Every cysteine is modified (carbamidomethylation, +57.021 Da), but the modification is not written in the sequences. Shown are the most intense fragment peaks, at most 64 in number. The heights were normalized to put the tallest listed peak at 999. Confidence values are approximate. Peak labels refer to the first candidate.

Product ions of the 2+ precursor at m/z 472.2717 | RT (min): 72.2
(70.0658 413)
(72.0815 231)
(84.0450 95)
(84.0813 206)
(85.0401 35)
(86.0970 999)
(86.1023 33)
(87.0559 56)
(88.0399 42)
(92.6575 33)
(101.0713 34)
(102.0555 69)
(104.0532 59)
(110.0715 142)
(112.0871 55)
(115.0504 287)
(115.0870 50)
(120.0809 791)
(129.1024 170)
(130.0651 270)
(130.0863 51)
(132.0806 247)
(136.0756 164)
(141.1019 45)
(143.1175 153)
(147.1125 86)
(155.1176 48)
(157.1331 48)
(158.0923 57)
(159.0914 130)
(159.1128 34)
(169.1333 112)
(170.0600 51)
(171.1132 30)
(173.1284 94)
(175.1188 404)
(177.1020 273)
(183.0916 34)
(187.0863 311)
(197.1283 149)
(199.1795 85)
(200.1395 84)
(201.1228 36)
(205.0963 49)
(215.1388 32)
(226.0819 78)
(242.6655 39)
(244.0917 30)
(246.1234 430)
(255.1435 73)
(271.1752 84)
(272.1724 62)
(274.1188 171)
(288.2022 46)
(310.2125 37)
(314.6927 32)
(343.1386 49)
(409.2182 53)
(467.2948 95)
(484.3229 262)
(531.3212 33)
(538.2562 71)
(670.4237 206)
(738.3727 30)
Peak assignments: 70.0658 is imm. P, 72.0815 is imm. V, 86.0970 is imm. L/I, 112.0871 is imm. R-17, 158.0923 is y1-17, 159.0914 is imm. W, 169.1333 is VP-28 internal, 175.1188 is y1, 197.1283 is VP internal, 242.6655 is y4(2+), 246.1234 is a2, 271.1752 is y2-17, 274.1188 is b2, 288.2022 is y2, 310.2125 is PVI internal, 343.1386 is b3-18, 467.2948 is y4-17, 484.3229 is y4, 670.4237 is y6
Best match: SWSVPVIR, probability 0.98
Modifications: none
Formula: C44H70N12O11
Calculated monoisotopic mass: 942.5287 Da
Error: +0.2 ppm
Backbone bonds with an ion: 4 of 7
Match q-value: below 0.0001

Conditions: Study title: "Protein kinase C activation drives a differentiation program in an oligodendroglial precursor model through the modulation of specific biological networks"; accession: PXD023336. This sample is of Homo sapiens origin. Sample conditions: strain: MO3.13 oligodendroglial cell line; material: cells; treatment: untreated control; medium: DMEM high glucose with 10% FBS. Digestion enzyme: trypsin. Measured on Q Exactive (HCD).